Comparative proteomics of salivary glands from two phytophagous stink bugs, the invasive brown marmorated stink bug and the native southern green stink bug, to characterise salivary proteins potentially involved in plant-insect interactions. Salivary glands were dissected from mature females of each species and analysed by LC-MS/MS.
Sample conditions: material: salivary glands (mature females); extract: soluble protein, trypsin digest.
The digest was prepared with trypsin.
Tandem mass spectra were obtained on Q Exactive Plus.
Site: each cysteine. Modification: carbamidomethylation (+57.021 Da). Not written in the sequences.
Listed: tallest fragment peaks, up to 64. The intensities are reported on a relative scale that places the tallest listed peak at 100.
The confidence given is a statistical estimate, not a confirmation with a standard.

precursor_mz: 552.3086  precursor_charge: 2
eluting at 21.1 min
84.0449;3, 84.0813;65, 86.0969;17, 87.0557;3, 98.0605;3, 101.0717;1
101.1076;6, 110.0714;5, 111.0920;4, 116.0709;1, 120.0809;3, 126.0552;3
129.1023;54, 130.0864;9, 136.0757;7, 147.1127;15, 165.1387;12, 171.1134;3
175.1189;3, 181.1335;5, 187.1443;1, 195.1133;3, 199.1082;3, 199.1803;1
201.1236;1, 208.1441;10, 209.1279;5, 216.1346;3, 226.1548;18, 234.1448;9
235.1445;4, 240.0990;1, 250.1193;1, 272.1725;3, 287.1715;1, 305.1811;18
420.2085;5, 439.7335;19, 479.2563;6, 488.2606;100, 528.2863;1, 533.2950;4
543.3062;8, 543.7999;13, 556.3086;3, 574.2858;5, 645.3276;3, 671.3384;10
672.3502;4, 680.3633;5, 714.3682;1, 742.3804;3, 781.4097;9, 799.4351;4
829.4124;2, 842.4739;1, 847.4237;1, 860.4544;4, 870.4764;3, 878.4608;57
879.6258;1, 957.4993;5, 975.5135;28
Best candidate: no peptide assigned
Observed mass: 1102.603 Da